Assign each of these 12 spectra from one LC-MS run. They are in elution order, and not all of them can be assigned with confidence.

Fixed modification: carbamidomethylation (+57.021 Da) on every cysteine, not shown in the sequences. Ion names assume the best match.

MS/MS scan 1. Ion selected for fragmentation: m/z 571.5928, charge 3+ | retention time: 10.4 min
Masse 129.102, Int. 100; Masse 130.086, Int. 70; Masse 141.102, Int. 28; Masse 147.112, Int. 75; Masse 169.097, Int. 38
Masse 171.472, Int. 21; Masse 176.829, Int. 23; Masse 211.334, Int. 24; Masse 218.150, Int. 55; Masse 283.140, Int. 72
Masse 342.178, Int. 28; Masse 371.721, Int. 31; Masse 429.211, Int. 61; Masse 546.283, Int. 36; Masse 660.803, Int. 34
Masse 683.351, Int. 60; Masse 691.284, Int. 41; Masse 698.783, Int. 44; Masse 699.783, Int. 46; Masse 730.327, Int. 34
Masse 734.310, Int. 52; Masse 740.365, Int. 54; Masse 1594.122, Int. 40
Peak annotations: 147.112 -> y1 +K, 218.150 -> y2 +A, 546.283 -> y5 +DNV, 683.351 -> y6 +H, 342.178 -> y6++, 698.783 -> b13++, 129.102 -> y1-H2O, 130.086 -> y1-NH3
Candidate: GGKQWDDGADHDNVAK (0.90)

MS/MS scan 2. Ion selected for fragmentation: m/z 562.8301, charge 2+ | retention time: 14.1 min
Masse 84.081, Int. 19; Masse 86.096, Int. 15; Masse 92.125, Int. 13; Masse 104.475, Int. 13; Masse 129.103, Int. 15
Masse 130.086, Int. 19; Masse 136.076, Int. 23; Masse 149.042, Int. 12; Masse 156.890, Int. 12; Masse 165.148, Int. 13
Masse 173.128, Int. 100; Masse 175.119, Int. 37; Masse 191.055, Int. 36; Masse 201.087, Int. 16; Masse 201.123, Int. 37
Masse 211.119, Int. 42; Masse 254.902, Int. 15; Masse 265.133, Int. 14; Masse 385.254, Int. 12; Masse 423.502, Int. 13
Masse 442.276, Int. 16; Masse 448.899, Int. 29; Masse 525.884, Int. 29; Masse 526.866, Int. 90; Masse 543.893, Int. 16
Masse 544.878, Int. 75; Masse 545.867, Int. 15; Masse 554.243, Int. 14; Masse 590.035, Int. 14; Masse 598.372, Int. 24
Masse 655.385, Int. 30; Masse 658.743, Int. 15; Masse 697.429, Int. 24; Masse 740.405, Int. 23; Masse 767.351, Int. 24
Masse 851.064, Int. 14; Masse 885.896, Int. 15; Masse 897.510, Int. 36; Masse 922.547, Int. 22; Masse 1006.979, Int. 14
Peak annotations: 175.119 -> y1 +R, 385.254 -> y3 +PL, 442.276 -> y4 +G, 598.372 -> y6 +GV, 697.429 -> y7 +V, 897.510 -> y9 +AE, 740.405 -> b8, 211.119 -> b2-NH3, 86.096 -> Imm-L/I
Candidate: ARAEVGVGPLR (0.99)

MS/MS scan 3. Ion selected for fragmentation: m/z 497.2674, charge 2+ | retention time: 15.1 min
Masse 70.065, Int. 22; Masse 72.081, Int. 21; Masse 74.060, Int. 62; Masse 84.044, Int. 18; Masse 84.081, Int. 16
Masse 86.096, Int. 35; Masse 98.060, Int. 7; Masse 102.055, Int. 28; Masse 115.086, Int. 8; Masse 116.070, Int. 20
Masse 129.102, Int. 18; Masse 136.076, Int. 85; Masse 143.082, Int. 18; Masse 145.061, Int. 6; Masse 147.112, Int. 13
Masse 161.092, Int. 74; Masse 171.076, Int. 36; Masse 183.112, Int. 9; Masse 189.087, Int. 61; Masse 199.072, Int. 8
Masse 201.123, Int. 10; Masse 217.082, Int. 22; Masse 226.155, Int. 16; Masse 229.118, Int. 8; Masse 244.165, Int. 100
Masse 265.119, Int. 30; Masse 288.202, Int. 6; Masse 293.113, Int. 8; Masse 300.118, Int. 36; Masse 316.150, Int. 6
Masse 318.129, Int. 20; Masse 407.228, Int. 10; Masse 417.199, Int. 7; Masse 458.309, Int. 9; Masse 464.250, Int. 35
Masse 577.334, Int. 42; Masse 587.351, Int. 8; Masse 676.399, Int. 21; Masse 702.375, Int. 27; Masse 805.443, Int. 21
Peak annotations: 147.112 -> y1 +K, 244.165 -> y2 +P, 407.228 -> y3 +Y, 464.250 -> y4 +G, 577.334 -> y5 +I, 676.399 -> y6 +V, 805.443 -> y7 +E, 189.087 -> b2 +TS, 318.129 -> b3 +E, 417.199 -> b4 +V, 129.102 -> y1-H2O, 226.155 -> y2-H2O, 171.076 -> b2-H2O, 300.118 -> b3-H2O, 74.060 -> a1, 161.092 -> a2, 199.072 -> SE-H2O internal, 201.123 -> EV-CO internal, 217.082 -> SE internal, 229.118 -> EV internal, 316.150 -> SEV internal, 70.065 -> Imm-P, 72.081 -> Imm-V, 84.044 -> Imm-E-H2O, 84.081 -> Imm-K-NH3, 86.096 -> Imm-L/I, 102.055 -> Imm-E, 136.076 -> Imm-Y
Candidate: TSEVIGYPK (0.99)

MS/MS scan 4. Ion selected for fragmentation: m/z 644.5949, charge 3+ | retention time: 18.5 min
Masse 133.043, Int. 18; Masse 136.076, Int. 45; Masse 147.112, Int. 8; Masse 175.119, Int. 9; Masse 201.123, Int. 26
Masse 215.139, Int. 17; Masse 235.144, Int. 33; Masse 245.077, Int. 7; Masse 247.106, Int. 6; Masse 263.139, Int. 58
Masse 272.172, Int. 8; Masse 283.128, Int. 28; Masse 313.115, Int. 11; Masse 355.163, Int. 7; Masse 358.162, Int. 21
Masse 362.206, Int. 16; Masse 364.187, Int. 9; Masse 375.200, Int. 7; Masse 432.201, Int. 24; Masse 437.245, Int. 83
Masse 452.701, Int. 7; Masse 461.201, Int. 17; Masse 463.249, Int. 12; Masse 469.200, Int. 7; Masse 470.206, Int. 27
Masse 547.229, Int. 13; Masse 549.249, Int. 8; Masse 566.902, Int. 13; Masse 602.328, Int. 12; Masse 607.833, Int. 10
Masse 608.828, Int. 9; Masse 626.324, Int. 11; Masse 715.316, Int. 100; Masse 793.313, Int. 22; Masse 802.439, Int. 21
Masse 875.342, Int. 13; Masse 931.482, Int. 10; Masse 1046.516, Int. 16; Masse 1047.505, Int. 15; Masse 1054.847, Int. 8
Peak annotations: 175.119 -> y1 +R, 272.172 -> y2 +P, 432.201 -> y3 +C, 547.229 -> y4 +D, 715.316 -> y6 +PA, 358.162 -> y6++, 875.342 -> y7 +C, 793.313 -> b7, 133.043 -> Imm-C(cam), 136.076 -> Imm-Y
Candidate: SPCYGVEYTCPADCPR (0.90)

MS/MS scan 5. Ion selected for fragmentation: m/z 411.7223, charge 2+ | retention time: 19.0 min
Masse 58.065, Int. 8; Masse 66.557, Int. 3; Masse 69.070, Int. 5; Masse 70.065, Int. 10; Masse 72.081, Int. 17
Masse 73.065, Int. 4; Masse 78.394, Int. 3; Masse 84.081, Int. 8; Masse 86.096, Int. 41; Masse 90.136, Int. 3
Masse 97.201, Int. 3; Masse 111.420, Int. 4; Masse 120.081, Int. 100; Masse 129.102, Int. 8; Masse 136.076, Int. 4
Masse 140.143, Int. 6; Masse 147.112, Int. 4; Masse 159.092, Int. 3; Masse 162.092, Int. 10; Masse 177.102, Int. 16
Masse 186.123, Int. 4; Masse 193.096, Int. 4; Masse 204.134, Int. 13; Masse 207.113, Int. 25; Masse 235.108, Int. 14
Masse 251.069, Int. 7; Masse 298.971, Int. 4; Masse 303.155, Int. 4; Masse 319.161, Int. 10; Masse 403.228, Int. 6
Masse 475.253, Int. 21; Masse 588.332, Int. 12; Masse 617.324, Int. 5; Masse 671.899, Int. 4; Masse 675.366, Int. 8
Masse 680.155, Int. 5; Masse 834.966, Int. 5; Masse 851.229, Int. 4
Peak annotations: 147.112 -> y1 +K, 204.134 -> y2 +G, 319.161 -> y3 +D, 475.253 -> y5 +GV, 588.332 -> y6 +L, 675.366 -> y7 +S, 235.108 -> b2 +FS, 129.102 -> y1-H2O, 186.123 -> y2-H2O, 207.113 -> a2, 72.081 -> Imm-V, 84.081 -> Imm-K-NH3, 86.096 -> Imm-L/I, 120.081 -> Imm-F
Candidate: FSLGVDGK (0.99)

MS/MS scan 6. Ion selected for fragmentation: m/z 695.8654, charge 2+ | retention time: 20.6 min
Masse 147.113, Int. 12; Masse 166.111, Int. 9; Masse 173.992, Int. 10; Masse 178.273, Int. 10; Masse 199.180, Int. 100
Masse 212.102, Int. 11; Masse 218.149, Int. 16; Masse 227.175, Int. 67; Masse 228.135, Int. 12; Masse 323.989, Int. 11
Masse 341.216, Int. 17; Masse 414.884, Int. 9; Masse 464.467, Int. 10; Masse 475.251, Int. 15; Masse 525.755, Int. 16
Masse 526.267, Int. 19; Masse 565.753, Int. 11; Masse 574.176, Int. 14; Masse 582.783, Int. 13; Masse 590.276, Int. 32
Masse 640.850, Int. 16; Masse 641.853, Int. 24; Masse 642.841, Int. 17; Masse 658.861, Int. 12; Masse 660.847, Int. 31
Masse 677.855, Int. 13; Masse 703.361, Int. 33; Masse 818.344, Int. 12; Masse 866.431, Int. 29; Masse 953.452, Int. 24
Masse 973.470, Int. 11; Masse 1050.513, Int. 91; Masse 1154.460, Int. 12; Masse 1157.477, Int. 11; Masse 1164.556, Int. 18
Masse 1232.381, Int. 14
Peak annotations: 147.113 -> y1 +K, 218.149 -> y2 +A, 475.251 -> y4 +QE, 590.276 -> y5 +D, 703.361 -> y6 +L, 866.431 -> y7 +Y, 953.452 -> y8 +S, 1050.513 -> y9 +P, 525.755 -> y9++, 1164.556 -> y10 +N, 582.783 -> y10++, 227.175 -> b2 +IL, 341.216 -> b3 +N, 199.180 -> a2, 212.102 -> NP internal, 228.135 -> LN internal
Candidate: ILNPSYLDQEAK (0.99)

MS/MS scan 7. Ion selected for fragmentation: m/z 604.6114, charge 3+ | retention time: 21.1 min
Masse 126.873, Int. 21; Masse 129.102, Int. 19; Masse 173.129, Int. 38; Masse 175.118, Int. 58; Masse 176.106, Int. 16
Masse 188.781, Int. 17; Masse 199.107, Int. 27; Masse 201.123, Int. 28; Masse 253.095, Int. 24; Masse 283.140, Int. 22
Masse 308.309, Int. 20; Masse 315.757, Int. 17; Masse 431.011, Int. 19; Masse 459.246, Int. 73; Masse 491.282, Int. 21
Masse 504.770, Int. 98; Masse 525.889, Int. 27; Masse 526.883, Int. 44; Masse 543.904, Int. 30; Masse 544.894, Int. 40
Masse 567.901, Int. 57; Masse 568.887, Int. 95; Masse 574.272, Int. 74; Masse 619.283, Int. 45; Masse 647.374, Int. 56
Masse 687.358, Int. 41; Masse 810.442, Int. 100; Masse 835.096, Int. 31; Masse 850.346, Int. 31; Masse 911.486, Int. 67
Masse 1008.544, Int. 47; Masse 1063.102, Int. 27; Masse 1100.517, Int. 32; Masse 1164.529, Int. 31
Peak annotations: 175.118 -> y1 +R, 459.246 -> y3 +FH, 574.272 -> y4 +D, 687.358 -> y5 +I, 201.123 -> b2 +LS, 1100.517 -> y10-CH4SO, 173.129 -> a2
Candidate: LSFYHDAGSM[Oxidation]IDFHR (0.90)

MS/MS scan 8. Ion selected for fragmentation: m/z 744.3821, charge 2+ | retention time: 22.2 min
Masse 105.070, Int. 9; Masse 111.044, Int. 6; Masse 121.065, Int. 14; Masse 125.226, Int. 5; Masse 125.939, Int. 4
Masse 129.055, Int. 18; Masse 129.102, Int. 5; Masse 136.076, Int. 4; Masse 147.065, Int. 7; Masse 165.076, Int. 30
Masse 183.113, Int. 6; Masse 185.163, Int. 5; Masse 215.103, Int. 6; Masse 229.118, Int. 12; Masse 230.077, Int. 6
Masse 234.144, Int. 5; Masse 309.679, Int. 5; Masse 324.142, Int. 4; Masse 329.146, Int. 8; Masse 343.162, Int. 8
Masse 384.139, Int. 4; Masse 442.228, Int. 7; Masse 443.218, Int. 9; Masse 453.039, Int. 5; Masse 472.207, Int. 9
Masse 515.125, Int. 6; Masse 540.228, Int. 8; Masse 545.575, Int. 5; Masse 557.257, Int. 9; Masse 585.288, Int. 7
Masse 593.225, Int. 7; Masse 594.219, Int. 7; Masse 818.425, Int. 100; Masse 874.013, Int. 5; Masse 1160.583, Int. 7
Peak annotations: 234.144 -> y2 +SK, 818.425 -> y8, 1160.583 -> y11 +DNI, 229.118 -> b2 +LD, 443.218 -> b4 +VD, 557.257 -> b5 +N, 129.102 -> y1-H2O, 540.228 -> b5-NH3, 215.103 -> DV internal, 230.077 -> DN internal, 329.146 -> VDN internal, 343.162 -> DNI internal, 442.228 -> VDNI internal, 472.207 -> PSASE internal, 585.288 -> PSASEI internal
Candidate: LDVDNIPSASEISK (0.90)

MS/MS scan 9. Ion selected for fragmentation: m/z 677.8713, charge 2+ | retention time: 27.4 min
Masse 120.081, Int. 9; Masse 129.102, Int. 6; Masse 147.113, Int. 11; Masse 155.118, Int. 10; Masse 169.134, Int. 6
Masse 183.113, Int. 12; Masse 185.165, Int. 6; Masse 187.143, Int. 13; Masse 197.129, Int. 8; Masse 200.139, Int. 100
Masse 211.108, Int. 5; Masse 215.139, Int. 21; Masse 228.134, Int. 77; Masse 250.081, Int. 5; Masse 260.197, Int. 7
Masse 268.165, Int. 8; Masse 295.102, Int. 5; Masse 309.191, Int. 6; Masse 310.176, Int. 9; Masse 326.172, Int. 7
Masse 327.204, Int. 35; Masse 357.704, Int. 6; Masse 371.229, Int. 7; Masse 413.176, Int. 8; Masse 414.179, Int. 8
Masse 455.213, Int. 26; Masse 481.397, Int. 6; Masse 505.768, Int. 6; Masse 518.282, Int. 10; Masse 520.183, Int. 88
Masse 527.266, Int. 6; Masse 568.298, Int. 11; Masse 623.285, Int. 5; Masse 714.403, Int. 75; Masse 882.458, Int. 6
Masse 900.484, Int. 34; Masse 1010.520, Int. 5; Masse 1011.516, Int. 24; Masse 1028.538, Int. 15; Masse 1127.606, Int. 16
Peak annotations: 147.113 -> y1 +K, 260.197 -> y2 +I, 518.282 -> y4 +EE, 714.403 -> y6 +PV, 357.704 -> y6++, 900.484 -> y7 +W, 1028.538 -> y8 +Q, 1127.606 -> y9 +V, 228.134 -> b2 +NL, 327.204 -> b3 +V, 129.102 -> y1-H2O, 371.229 -> y3-H2O, 1010.520 -> y8-H2O, 1011.516 -> y8-NH3, 505.768 -> y8-H2O++, 211.108 -> b2-NH3, 309.191 -> b3-H2O, 310.176 -> b3-NH3, 200.139 -> a2, 169.134 -> PV-CO internal, 197.129 -> PV internal, 326.172 -> PVE internal, 455.213 -> PVEE internal, 568.298 -> PVEEI internal
Candidate: NLVQWPVEEIK (0.99)

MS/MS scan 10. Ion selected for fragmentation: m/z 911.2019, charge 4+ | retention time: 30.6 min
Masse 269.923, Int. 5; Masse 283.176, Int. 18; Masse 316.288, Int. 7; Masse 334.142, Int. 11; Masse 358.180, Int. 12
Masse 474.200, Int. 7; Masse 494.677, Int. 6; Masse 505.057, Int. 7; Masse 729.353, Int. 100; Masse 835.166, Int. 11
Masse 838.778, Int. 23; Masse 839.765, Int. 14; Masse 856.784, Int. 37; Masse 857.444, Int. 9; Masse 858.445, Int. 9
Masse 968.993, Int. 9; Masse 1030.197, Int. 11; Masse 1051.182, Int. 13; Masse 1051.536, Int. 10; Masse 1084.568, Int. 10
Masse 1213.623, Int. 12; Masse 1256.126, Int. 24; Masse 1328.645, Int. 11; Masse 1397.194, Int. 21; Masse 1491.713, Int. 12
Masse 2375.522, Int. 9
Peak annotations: 729.353 -> y7, 857.444 -> y8 +K, 1084.568 -> y10 +NL, 1213.623 -> y11 +E, 1328.645 -> y12 +D, 1491.713 -> y13 +Y, 1256.126 -> y22++, 1397.194 -> y25++ +PGK, 334.142 -> b3 +SM[Oxidation]V, 474.200 -> b5-H2O, 283.176 -> PGK internal, 358.180 -> PLM[Oxidation] internal, 858.445 -> y8 isotope
Candidate: SM[Oxidation]VGTPLM[Oxidation]PGKPVDTYIFALYDENLKPGPSSER (0.90)

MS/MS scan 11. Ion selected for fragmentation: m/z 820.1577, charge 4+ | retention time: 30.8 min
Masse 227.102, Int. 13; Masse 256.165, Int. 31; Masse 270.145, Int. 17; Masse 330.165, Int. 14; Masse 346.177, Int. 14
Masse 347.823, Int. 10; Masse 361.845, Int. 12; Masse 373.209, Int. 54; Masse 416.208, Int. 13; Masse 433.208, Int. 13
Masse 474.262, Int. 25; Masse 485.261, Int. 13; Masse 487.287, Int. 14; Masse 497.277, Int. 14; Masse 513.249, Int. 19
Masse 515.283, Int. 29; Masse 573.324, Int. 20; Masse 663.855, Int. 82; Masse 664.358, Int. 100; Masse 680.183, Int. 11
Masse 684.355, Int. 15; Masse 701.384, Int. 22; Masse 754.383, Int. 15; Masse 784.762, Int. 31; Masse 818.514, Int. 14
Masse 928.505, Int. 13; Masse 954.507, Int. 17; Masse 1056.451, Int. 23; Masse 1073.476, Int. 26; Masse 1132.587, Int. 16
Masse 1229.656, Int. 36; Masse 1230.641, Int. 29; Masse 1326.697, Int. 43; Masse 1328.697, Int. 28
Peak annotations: 373.209 -> y3 +PEK, 474.262 -> y4 +T, 573.324 -> y5 +V, 701.384 -> y6 +Q, 928.505 -> y8 +NI, 1132.587 -> y10 +GF, 1229.656 -> y11 +P, 1326.697 -> y12 +P, 663.855 -> y12++, 416.208 -> b4, 515.283 -> b5 +V, 1073.476 -> b11, 684.355 -> y6-NH3, 497.277 -> b5-H2O, 1056.451 -> b11-NH3, 487.287 -> a5, 227.102 -> PE internal, 330.165 -> VET internal, 513.249 -> PPGFN internal, 664.358 -> y12++ isotope
Candidate: TVTNVGEDGEAVYTVSVETPPGFNIQVTPEK (0.90)

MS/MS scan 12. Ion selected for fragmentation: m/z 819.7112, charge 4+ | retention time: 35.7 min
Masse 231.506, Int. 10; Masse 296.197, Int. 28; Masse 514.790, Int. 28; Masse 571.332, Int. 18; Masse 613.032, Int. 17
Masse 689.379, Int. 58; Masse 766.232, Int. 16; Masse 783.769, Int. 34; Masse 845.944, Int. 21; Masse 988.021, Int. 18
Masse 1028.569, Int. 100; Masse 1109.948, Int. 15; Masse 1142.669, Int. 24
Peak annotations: 1028.569 -> y10, 514.790 -> y10++, 571.332 -> y11++ +L, 296.197 -> b3-H2O
Candidate: VTLPAPLNFVNVHLYQNTILPTQQGGLISK (0.60)

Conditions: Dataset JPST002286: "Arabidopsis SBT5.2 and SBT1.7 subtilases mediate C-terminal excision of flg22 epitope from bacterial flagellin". Proteins were cut into peptides with trypsin. Precursors were fragmented using HCD; instrument: Q Exactive.